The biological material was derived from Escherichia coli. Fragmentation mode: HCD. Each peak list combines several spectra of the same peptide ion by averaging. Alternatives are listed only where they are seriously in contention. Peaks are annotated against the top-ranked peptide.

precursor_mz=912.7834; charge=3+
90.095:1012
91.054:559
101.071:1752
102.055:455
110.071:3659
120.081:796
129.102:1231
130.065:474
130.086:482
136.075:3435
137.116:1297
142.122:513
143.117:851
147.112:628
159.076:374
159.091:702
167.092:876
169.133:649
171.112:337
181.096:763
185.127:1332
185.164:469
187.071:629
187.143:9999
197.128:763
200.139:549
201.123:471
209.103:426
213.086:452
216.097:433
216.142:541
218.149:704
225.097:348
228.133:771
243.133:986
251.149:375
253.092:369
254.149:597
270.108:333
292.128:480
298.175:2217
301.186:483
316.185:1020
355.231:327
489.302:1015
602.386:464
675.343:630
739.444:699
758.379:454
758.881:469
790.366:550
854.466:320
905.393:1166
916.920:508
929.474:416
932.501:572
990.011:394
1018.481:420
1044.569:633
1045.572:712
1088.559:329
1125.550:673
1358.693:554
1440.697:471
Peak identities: 102.06 (immonium E); 110.07 (immonium H); 129.10 (y(1)-H2O); 130.09 (y(1)-NH3); 147.11 (y(1)); 187.14 (a(2)); 197.13 (b(2)-H2O); 200.14 (y(2)-H2O); 201.12 (y(2)-NH3); 218.15 (y(2)); 298.18 (b(3)-H2O); 316.19 (b(3)); 489.30 (y(5)); 602.39 (y(6)); 739.44 (y(7)); 854.47 (y(8))
First choice: TLTISDNGVGM[+15.9949]TR[+31.9898]DEVI[+31.9898]DHLGTIAK, probability 90%
Explained intensity: 43%
Cleavages seen: 7 of 24
Taxon: Escherichia coli
Order taken from the database: T1-T3, I4-I17, G21-I23